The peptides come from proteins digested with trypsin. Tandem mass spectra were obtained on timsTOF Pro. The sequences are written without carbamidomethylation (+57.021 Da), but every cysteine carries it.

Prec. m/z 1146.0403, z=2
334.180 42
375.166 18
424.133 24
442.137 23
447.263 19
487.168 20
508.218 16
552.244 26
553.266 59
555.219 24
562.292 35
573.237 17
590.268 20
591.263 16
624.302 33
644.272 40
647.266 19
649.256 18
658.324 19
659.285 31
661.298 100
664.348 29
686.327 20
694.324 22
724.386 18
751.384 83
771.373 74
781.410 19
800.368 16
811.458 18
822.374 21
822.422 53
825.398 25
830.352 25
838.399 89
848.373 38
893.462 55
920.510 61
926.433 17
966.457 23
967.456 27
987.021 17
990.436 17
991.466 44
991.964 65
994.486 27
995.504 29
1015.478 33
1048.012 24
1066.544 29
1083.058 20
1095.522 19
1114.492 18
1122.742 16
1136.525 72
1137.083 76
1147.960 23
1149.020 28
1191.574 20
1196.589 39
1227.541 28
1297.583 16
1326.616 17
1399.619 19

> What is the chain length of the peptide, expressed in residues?
21 residues long.

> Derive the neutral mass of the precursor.
2290.066 Da; that is (m/z − 1.00728) times 2.

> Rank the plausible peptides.
YVALDFEQEMATAASTSSLEK (confidence 0.99)

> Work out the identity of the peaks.
838.399 = b7 | 751.384 = y7 | 893.462 = y9 | 822.422 = y8 | 334.180 = b3 | 1196.589 = y12 | 562.292 = b5 | 664.348 = y6 | 967.456 = b8 M+1 | 966.457 = b8 | 447.263 = b4 | 1297.583 = b11

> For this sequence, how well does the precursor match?
Computed m/z 1146.0410, giving -0.6 ppm error.

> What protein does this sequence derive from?
Actin (EDS130_LOCUS10977, A0A814A413, Adineta ricciae), residues 219 to 239 (other genes whose proteins hold it: 8).

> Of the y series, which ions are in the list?
y6, y7, y8, y9 and y12.

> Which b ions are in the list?
b3, b4, b5, b7, b8 and b11.